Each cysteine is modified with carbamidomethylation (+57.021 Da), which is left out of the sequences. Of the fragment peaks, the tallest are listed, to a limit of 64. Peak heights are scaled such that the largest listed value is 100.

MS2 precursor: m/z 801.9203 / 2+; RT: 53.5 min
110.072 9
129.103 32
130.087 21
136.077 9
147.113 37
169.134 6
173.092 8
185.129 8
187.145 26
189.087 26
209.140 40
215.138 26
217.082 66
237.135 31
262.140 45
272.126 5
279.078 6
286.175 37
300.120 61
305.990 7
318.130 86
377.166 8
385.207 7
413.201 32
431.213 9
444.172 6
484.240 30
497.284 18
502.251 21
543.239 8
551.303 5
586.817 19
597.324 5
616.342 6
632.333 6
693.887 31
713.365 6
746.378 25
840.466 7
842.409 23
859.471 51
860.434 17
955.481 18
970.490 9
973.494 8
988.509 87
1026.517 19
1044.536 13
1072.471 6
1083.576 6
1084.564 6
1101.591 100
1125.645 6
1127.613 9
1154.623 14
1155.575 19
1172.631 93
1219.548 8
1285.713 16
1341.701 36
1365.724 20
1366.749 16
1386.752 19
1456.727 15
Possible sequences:
1. SETLALEINRVDDK, 0.99
Modifications: none | Formula: C67H115N19O26 | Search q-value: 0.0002 | Protein: Isoleucine--tRNA ligase (ileS, Q182V2) | Taxon: Clostridioides difficile | Neutral mass: 1601.826 Da
Fragment assignments: y9 (1101.59), y10 (1172.63), y8 (988.51), b3 (318.13), b2 (217.08), b3-H2O (300.12), y7 (859.47), y2 (262.14), y1 (147.11), internal TLA (286.18), b12 (1341.70), y1-H2O (129.10), b4-H2O (413.20), y12(2+) (693.89), b5-H2O (484.24), a2 (189.09), internal TL (215.14), internal TL-CO (187.15), y6 (746.38), b5 (502.25), y1-NH3 (130.09), y10(2+) (586.82), y12 (1386.75), y11 (1285.71), b13 (1456.73), y10-H2O (1154.62), y8-H2O (970.49), b4 (431.21), b10 (1127.61), y3 (377.17), internal LA (185.13), y5 (632.33), y9-H2O (1083.58), y9-NH3 (1084.56), b6-H2O (597.32), y9(2+) (551.30)

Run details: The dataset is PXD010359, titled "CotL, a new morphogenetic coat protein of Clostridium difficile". Material from Clostridioides difficile 630 was analysed. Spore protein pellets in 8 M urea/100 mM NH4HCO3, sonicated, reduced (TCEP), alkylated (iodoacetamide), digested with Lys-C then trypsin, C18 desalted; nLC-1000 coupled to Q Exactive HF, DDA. Conditions of this sample: strain: 630; material: spores; extract: total spore proteins, urea 8 M. The sample was digested using trypsin. Fragmentation by HCD; spectra measured on Q Exactive HF.